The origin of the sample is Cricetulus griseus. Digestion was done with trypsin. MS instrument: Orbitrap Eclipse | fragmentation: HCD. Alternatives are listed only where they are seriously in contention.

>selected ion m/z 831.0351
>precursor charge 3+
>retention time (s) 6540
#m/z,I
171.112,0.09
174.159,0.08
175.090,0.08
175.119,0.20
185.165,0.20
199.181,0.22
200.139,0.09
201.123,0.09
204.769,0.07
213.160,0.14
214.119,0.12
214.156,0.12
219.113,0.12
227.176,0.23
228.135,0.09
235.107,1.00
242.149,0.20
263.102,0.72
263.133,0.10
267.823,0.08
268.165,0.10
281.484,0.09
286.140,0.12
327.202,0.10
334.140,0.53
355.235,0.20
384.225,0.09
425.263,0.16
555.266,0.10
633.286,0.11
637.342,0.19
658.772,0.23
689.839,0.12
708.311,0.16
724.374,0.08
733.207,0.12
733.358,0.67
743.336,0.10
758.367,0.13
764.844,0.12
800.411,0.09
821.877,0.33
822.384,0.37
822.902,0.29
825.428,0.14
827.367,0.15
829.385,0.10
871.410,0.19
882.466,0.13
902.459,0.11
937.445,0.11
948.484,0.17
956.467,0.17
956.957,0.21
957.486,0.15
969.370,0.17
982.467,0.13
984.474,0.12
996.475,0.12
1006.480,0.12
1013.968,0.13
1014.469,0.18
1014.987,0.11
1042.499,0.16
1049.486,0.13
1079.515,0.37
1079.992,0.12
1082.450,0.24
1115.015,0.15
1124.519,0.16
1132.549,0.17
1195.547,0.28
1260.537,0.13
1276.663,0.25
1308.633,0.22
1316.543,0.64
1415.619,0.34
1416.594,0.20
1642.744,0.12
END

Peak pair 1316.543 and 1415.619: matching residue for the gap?
The interval measures 99.076 and matches valine (V), residue mass 99.068.

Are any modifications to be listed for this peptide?
Yes. Present: carbamidomethylation on C14 and carbamidomethylation on C15.

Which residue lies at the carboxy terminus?
Arginine [R].

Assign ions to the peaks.
175.119 is y_1, 214.119 is int(VGG), 235.107 is a_2, 263.102 is b_2, 286.140 is int(DGL), 327.202 is int(LVN), 334.140 is b_3, 384.225 is int(GLVN), 425.263 is y_3, 637.342 is y_5, 658.772 is y_12++, 708.311 is y_13++, 764.844 is y_14++, 821.877 is y_15++, 822.384 is y_15++ isotope, 825.428 is y_7, 871.410 is y_16++, 956.467 is y_18++, 1013.968 is y_19++, 1014.469 is y_19++ isotope, 1115.015 is y_21++, 1316.543 is y_12, 1415.619 is y_13, 1642.744 is y_15

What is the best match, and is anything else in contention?
DFAMDGLVNIVGGC[+57.0215]C[+57.0215]GSTPDHIR - 0.90

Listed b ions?
b2 and b3.

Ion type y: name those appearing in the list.
y1, y3, y5, y7, y12, y13, y14, y15, y16, y18, y19 and y21.

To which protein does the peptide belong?
Methionine synthase (Mtr, G3HWD4), residues 298 to 320; the same sequence is also encoded elsewhere (other genes: 1).